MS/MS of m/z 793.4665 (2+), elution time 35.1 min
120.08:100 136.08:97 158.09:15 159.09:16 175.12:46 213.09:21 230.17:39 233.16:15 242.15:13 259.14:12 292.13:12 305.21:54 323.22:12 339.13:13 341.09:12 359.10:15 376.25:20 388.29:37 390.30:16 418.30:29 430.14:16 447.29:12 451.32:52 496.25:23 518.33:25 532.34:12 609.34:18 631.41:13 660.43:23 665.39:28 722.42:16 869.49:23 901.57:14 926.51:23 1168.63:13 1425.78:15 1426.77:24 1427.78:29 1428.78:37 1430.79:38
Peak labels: y1+ = 175.12; y7+ = 926.51; y9+ = 1168.63; b1+ = 418.30; b3+ = 660.43; b5+ = 901.57; y1-NH3+ = 158.09; a1+ = 390.30; imm. F = 120.08; imm. Y = 136.08; cleaved tag = 305.21
Candidates:
* [+304.2071]-LLELQYFISR - very likely, 90%
Chemical formula: C69[13C]7H121N15[15N]2O19
Monoisotopic mass: 1584.9200 Da
Precursor mass error: -1.0 ppm
Cleavages seen: 4 of 9
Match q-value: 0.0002
Measured neutral mass: 1584.918 Da
Stretches of unproven order: L2-E3, L4-Q5, Y6-S9

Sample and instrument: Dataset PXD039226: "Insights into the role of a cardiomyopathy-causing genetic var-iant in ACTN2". The sample derives from Mus musculus. Sample details: strain: C57BL/6J; material: embryonic heart ventricle; time: embryonic day 15.5; multiplexed genotypes: wild type and homozygous Actn2 p.Met228Thr (6 each). Proteolysis: trypsin. For these measurements the instrument was Q Exactive HF.